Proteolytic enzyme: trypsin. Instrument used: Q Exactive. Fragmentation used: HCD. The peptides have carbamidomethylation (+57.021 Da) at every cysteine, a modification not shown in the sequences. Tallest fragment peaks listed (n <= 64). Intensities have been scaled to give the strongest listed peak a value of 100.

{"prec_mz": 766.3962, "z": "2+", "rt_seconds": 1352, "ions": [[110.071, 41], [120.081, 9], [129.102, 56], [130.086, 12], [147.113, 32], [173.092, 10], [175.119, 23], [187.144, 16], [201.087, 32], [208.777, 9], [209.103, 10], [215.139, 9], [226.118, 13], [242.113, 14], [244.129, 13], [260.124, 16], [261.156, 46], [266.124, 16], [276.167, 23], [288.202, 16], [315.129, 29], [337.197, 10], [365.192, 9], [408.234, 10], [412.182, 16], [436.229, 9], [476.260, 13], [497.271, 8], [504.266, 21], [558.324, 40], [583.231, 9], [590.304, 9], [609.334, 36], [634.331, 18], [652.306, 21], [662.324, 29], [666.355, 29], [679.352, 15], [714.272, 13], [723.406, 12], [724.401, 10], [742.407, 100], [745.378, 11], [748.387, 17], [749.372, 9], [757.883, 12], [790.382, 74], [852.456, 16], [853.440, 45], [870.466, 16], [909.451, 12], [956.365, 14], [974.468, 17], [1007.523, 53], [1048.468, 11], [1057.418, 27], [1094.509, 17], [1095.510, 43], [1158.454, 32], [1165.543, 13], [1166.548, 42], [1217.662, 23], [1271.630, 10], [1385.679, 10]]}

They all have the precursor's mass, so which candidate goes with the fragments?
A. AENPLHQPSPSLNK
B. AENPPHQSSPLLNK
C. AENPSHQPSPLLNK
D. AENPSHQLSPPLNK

It's A: AENPLHQPSPSLNK.

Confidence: 99%
Fragment annotation:
mz,ion
742.407,y7
790.382,b7
129.102,y1-H2O
1007.523,y9
261.156,y2
853.440,y8-NH3
110.071,Imm-H
558.324,y5
609.334,y11++
201.087,b2
147.113,y1
662.324,b6
666.355,y12++
315.129,b3
1217.662,y11
504.266,y9++
634.331,a6
974.468,b9
870.466,y8
412.182,b4
266.124,int. HQ
852.456,y8-H2O
226.118,int. QP
244.129,y2-NH3
476.260,int. PLHQ
757.883,precursor-NH3++
130.086,y1-NH3
724.401,y7-H2O
173.092,a2
1271.630,b12
1385.679,b13